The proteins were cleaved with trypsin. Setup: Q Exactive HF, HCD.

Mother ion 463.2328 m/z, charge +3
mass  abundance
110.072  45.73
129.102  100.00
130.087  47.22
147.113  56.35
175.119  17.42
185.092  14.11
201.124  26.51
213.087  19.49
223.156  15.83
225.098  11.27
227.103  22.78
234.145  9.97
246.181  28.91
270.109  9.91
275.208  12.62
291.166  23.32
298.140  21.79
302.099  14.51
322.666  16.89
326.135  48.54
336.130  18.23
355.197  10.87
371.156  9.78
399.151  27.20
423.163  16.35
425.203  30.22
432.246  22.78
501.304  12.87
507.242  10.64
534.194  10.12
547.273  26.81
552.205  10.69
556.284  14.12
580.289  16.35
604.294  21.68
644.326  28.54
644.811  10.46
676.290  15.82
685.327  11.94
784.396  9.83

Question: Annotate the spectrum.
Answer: y1 +K = 147.113, y2 +S = 234.145, y3 +G = 291.166, y5 +SE = 507.242, y6 +P = 604.294, y11^2 = 580.289, y12^2 +E = 644.811, b7 = 784.396, y1-18 = 129.102, y1-17 = 130.087, b3-18 = 298.140, a2 = 201.124, PSEG internal = 371.156

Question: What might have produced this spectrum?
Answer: VESRPTNPSEGSK
P(correct): 0.99